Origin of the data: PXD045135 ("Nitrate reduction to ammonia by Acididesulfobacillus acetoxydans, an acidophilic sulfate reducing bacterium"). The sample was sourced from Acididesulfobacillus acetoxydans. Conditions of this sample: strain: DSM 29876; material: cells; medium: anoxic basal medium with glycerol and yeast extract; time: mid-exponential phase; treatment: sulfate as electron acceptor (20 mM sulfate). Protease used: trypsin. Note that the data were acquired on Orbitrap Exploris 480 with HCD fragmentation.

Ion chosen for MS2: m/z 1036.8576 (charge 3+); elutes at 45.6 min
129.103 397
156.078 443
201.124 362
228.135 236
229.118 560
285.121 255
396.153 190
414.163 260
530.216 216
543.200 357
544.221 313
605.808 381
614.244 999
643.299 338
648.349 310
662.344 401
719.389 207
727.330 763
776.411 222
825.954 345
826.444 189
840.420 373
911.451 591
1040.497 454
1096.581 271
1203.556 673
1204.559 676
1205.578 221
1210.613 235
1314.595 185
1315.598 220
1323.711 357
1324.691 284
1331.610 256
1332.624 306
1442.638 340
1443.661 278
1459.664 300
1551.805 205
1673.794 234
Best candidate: VEADDLKPLDNLLNVQQYEALLAEEEH
Reliability: 99%
Molecular formula: C136H214N34O49 | Precursor error: +6.8 ppm | Matched intensity: 73% | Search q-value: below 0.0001 | Protein's organism: Acididesulfobacillus acetoxydans | Precursor neutral mass: 3107.551 Da
Labelled peaks: 156.08 is y1 | 201.12 is a2 | 228.14 is int. NL | 229.12 is b2 | 285.12 is y2 | 396.15 is y3-H2O | 414.16 is y3 | 530.22 is b5 | 543.20 is y4 | 605.81 is b11 2+ | 614.24 is y5 | 643.30 is b6 | 662.34 is b12 2+ | 727.33 is y6 | 840.42 is y7 | 911.45 is y8 | 1040.50 is y9 | 1203.56 is y10 | 1204.56 is y10 iso1 | 1210.61 is b11 | 1314.60 is y11-NH3 | 1315.60 is y11-NH3 iso1 | 1331.61 is y11 | 1332.62 is y11 iso1 | 1442.64 is y12-NH3 | 1459.66 is y12